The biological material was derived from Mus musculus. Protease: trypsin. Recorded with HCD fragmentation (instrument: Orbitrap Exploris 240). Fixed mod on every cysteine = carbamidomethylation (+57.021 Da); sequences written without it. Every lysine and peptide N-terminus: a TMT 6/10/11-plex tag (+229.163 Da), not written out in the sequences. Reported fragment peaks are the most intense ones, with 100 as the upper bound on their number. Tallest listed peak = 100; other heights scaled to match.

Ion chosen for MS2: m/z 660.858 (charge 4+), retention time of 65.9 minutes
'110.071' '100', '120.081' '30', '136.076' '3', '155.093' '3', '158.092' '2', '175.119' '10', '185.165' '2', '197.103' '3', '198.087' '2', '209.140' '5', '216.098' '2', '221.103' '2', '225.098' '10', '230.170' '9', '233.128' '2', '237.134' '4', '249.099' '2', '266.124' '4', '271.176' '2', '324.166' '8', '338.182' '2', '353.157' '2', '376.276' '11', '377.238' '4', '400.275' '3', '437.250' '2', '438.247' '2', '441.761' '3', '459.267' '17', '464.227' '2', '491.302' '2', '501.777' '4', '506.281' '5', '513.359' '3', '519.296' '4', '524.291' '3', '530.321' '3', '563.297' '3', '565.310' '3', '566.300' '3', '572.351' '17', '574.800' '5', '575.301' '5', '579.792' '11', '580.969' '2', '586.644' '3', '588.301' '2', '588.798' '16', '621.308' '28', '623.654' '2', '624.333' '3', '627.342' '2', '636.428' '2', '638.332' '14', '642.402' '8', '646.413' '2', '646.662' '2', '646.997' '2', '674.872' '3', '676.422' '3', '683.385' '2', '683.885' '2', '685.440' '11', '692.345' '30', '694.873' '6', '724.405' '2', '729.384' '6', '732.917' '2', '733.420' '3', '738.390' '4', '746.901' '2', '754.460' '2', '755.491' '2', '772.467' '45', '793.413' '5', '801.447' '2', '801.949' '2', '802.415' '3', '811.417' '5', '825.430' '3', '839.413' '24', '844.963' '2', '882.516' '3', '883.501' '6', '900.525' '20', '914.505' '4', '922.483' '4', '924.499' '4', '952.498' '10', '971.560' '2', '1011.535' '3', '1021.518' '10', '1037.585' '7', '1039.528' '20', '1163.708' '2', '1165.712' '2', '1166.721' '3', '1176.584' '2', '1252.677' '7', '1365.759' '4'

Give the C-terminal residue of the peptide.
Arginine, written R.

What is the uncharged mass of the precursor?
(m/z − 1.00728) × 4 = 2639.403 Da.

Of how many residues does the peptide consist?
Length: 21 residues.

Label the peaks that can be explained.
175.12: y1, 459.27: y4, 572.35: y5, 685.44: y6, 772.47: y7, 900.53: y8, 1037.59: y9, 519.30: y9(2+), 1252.68: y11, 1365.76: y12, 683.39: y12(2+), 732.92: y13(2+), 801.45: y14(2+), 844.96: y15(2+), 377.24: b1, 506.28: b2, 621.31: b3, 692.35: b4, 839.41: b5, 952.50: b6, 1039.53: b7, 1176.58: b8, 588.80: b8(2+), 638.33: b9(2+), 694.87: b10(2+), 738.39: b11(2+), 802.42: b12(2+), 580.97: b13(3+), 623.65: b14(3+), 158.09: y1-NH3, 271.18: y2-NH3, 754.46: y7-H2O, 882.52: y8-H2O, 883.50: y8-NH3, 441.76: y8-H2O(2+), 674.87: y12-NH3(2+), 724.41: y13-NH3(2+), 1021.52: b7-H2O, 579.79: b8-H2O(2+), 729.38: b11-H2O(2+), 793.41: b12-H2O(2+), 811.42: a5, 924.50: a6, 1011.54: a7, 197.10: SH-CO internal, 198.09: SQ-H2O internal, 209.14: HV-CO internal, 216.10: SQ internal, 225.10: SH internal, 237.13: HV internal, 266.12: QH internal, 324.17: SHV internal, 338.18: LSH internal, 353.16: SQH internal, 437.25: LSHV internal, 110.07: Imm-H, 120.08: Imm-F, 230.17: whole tag, 683.89: y12(2+)+i, 733.42: y13(2+)+i, 801.95: y14(2+)+i

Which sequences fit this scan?
FEN[Deamidated]AFLSHVISQHQSLLGNIR 0.99

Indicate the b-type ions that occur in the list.
b1, b2, b3, b4, b5, b6, b7, b8, b9, b10, b11, b12, b13 and b14.

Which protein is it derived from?
ATP synthase F(1) complex subunit alpha, mitochondrial (Atp5f1a, Q03265), residues 507 to 527.